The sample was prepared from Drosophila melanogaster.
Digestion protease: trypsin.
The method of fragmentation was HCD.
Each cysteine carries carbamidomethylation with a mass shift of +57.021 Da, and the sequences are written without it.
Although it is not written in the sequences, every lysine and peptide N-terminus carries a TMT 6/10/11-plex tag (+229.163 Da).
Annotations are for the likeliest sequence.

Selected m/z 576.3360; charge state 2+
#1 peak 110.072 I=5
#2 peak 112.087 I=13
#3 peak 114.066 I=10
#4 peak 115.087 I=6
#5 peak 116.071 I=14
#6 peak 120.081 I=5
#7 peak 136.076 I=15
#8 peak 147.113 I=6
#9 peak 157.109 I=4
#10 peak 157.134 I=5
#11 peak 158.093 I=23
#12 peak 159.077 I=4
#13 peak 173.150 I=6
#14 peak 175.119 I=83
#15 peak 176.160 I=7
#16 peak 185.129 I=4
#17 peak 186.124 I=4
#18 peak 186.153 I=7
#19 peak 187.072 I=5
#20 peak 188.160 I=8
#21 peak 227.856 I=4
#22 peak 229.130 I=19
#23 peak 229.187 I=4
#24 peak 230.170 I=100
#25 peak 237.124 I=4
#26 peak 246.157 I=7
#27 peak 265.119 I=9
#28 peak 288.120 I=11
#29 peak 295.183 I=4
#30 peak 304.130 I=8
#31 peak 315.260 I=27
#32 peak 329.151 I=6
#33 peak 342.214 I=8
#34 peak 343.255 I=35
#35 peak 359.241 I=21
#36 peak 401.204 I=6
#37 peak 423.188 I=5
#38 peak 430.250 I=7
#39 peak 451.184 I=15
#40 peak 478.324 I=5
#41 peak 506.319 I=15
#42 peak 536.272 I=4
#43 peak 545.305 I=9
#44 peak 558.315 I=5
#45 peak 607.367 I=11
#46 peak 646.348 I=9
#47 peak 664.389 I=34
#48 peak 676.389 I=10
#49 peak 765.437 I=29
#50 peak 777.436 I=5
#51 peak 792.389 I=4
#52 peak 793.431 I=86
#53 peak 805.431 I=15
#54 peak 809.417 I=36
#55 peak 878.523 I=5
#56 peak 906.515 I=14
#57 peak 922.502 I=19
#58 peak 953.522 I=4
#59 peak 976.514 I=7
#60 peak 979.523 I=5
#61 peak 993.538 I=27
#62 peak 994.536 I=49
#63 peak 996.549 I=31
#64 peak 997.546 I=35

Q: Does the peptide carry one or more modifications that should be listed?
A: The answer is no.

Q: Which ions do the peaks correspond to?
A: 175.12 = y_1 | 246.16 = y_2 | 359.24 = y_3 | 545.31 = y_5 | 646.35 = y_6 | 809.42 = y_7 | 343.26 = b_1 | 506.32 = b_2 | 607.37 = b_3 | 664.39 = b_4 | 793.43 = b_5 | 906.52 = b_6 | 157.11 = y_1-H2O | 158.09 = y_1-NH3 | 229.13 = y_2-NH3 | 342.21 = y_3-NH3 | 792.39 = y_7-NH3 | 315.26 = a_1 | 478.32 = a_2 | 765.44 = a_5 | 878.52 = a_6 | 157.13 = internal IA-CO | 159.08 = internal TG | 185.13 = internal IA | 187.07 = internal GE | 237.12 = internal YT-CO | 265.12 = internal YT | 288.12 = internal TGE | 401.20 = internal TGEI | 451.18 = internal YTGE | 112.09 = R-NH3 immonium | 136.08 = Y immonium | 230.17 = cleaved tag

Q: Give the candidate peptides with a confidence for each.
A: IYTGEIAR, 0.99